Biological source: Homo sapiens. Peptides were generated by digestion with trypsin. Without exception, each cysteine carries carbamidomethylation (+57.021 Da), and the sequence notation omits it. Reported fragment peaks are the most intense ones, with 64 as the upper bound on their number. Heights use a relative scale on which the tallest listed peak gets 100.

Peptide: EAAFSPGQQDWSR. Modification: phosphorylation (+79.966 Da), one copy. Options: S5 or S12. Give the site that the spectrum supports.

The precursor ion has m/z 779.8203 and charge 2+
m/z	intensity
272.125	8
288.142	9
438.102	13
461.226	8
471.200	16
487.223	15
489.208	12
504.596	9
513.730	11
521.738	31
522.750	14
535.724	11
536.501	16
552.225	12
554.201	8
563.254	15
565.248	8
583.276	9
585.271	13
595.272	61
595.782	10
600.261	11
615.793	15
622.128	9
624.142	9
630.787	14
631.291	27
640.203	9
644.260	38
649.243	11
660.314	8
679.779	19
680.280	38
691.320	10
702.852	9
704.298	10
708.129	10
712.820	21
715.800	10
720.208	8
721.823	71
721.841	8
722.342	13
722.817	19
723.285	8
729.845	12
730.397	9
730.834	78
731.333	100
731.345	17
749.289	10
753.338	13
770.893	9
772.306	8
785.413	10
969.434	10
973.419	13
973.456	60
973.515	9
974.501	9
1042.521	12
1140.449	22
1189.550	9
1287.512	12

Checked against y8++ at 487.223, y4+ at 563.254 and y8+ at 973.456: S5 fits, no fit for S12. The site is S5, that is, EAAFS[+79.9663]PGQQDWSR.

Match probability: 0.99
Fragment ions:
b3+: 272.125
y8++: 487.223
y9-H3PO4++: 521.738
y4+: 563.254
b6-H3PO4+: 585.271
y10-H3PO4++: 595.272
y11-H3PO4++: 630.787
y10++: 644.260
y11++: 679.779
y5+: 691.320
parent-H3PO4++: 730.834
parent-H3PO4++ M+1: 731.333
y8+: 973.456
y9+: 1140.449
y10-H3PO4+: 1189.550
y10+: 1287.512